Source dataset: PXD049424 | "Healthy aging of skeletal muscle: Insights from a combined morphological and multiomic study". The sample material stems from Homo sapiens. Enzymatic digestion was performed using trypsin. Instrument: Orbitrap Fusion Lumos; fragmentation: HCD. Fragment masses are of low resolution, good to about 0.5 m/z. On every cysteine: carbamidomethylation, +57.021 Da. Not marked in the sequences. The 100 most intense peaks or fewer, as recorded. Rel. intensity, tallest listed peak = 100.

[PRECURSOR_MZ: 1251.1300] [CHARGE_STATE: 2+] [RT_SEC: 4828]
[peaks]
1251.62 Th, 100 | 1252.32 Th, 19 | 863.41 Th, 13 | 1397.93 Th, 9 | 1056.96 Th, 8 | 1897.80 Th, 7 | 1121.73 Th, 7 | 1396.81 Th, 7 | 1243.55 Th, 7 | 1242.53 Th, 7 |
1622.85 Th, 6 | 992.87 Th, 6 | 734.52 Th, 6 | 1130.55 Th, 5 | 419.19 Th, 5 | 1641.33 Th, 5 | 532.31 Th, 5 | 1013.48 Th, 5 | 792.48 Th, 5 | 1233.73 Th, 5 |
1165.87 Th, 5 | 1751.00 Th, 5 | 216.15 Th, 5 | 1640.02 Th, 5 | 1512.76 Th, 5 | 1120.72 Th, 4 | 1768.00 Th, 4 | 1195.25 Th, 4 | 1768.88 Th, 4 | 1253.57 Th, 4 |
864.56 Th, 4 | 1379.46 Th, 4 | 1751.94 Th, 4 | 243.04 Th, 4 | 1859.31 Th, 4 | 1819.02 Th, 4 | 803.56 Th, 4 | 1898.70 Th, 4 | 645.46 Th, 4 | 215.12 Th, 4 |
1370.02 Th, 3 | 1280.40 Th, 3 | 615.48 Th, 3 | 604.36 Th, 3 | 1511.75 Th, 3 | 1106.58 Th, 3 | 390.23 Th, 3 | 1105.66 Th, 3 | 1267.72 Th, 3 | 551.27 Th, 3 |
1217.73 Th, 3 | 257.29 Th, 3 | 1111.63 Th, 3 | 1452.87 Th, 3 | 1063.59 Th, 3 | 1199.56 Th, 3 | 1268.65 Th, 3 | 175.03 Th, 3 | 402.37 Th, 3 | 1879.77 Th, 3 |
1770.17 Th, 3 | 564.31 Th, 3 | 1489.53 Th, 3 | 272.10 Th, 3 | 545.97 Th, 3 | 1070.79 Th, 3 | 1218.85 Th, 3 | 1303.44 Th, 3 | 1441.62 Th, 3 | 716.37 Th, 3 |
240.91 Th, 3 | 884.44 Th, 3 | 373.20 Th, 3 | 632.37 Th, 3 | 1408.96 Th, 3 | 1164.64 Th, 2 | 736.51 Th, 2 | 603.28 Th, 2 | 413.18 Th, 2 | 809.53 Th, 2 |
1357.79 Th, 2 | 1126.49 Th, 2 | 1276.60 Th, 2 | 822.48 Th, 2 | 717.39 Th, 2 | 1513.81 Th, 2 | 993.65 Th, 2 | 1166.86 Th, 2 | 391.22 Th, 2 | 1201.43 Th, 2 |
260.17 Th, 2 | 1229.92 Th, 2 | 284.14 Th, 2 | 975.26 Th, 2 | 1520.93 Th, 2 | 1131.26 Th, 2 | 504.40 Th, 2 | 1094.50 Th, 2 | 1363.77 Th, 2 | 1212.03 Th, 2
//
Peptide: IEFSKEQQDEFKEAFLLFD[Dehydrated]R (strong)
Modifications: dehydration on D19 | Monoisotopic mass: 2500.2274 Da | Precursor error: +7.2 ppm | Matched intensity: 29% | Bonds covered: 17 of 19 | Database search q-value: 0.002 | Taxon: Homo sapiens | Neutral mass: 2500.245 Da | Residues the ladder does not order: I1-E2, K5-E6
Annotation:
y1	175.03
y2	272.10
y3	419.19
y4	532.31
y5	645.46
y6	792.48
y7	863.41
y8	992.87
y9	1120.72
y10	1267.72
y11	1396.81
y12	1511.75
y13	1640.02
y14	1768.00
y14++	884.44
y16++	1013.48
y17++	1056.96
y18++	1130.55
b2	243.04
b3	390.23
b6	734.52
b9	1105.66
b6-H2O	716.37
b10-NH3	1217.73
b11-H2O	1363.77
a2	215.12
precursor-H2O++	1242.53
y7 M+1	864.56
b10-NH3 M+1	1218.85
y10 M+1	1268.65
y14 M+1	1768.88